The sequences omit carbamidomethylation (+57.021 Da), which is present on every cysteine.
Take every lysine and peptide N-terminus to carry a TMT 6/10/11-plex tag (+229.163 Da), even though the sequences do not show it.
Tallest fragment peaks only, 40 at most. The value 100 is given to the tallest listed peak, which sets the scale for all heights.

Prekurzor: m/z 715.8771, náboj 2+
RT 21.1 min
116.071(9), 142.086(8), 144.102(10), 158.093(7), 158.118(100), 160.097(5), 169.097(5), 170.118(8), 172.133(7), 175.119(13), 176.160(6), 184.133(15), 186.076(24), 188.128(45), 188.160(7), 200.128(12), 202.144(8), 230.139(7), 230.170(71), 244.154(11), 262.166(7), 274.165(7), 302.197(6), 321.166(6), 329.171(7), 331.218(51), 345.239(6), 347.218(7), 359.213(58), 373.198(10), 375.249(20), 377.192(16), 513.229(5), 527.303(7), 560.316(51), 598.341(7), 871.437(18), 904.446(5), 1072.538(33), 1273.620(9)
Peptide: EPAATGDVQGTR
P(correct): 90%
Modified residues: only the fixed ones
Elemental formula: C56[13C]4H100N17[15N]O22
Theoretical neutral mass: 1429.7364 Da
Precursor mass error: +2.3 ppm
Cleavages seen: 5 of 11
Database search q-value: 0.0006
Source protein: Xin actin-binding repeat-containing protein 1 (Xirp1, O70373)
Position in protein: 181-192
Species: Mus musculus
Precursor neutral mass: 1429.740 Da
Residues the ladder does not order: P2-A3, T5-D7, V8-T11
Annotation: 158.09: y1-NH3, 175.12: y1, 230.17: tag ion, 329.17: y6-H2O 2+, 331.22: a1, 359.21: b1, 513.23: int. PAATGD, 527.30: b3, 560.32: y5, 598.34: b4, 871.44: b7, 904.45: y9, 1072.54: y11

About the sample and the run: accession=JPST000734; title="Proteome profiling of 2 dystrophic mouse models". The sample under study is from Mus musculus. Conditions of this sample: strain: C57BL/6 background; material: tibialis anterior muscle; health: mixed: healthy and Duchenne muscular dystrophy models; time: 16 weeks of age; multiplexed genotypes: wild type, mdx, mdx52 (3 mice each); fraction: IEF fraction 31. Proteolysis: trypsin. Data were collected with HCD fragmentation on Q Exactive.